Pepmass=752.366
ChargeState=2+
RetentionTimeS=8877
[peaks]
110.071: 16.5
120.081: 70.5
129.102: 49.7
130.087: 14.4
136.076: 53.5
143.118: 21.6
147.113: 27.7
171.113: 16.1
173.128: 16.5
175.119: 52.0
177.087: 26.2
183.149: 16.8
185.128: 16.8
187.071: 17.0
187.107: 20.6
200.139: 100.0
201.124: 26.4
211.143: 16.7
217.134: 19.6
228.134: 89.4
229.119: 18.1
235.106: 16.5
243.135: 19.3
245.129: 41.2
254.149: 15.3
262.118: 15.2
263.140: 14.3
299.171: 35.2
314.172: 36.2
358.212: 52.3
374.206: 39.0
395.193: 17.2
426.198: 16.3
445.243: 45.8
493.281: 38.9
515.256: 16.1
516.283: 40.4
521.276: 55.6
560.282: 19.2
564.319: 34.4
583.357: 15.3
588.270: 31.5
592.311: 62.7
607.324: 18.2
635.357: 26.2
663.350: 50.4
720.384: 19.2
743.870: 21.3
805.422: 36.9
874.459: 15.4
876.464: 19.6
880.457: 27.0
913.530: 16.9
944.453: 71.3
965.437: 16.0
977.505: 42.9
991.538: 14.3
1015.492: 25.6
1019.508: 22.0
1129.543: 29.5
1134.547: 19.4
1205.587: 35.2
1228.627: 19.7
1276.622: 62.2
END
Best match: GGLFNAPDFYM[Oxidation]KK
ID confidence: fairly confident
PTMs: oxidation on M11
Formula: C70H102N16O19S
Monoisotopic mass: 1502.7228 Da
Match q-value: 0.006
Peak labels:
200.139	a3
228.134	b3
944.453	y7
120.081	F immonium
136.076	Y immonium
129.102	y1-H2O
1129.543	y9
147.113	y1
880.457	y7-CH4SO
1015.492	y8
560.282	b6
130.087	y1-NH3

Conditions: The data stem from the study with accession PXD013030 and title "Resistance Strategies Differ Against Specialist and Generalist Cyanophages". Experimental condition: organism: Synechococcus; treatment: cyanophage infection. Protease: trypsin. Instrument: Q Exactive (fragmentation by HCD).